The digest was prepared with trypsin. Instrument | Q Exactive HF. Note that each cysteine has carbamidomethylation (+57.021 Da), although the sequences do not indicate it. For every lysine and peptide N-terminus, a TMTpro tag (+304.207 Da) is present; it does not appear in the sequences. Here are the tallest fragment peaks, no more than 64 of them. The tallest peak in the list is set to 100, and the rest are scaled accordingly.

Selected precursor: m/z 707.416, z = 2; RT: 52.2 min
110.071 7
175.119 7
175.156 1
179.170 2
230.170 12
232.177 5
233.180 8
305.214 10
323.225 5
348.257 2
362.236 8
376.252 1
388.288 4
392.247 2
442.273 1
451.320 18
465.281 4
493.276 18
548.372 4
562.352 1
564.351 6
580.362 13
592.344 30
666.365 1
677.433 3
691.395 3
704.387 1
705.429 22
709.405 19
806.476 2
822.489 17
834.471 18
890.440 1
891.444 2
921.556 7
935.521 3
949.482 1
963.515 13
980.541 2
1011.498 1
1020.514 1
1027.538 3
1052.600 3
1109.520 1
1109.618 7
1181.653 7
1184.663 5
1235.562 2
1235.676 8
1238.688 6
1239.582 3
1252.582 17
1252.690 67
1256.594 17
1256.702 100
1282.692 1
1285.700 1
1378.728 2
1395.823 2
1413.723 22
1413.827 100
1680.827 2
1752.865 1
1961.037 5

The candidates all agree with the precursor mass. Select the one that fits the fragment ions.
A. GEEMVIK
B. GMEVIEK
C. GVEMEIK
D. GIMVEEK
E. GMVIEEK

E, namely GMVIEEK.

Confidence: 99%
Ions assigned:
451.320 y1
580.362 y2
709.405 y3
822.489 y4
921.556 y5
1052.600 y6
362.236 b1
493.276 b2
592.344 b3
705.429 b4
834.471 b5
963.515 b6
562.352 y2-H2O
691.395 y3-H2O
465.281 a2
564.351 a3
677.433 a4
806.476 a5
935.521 a6
1413.827 prec
305.214 tag ion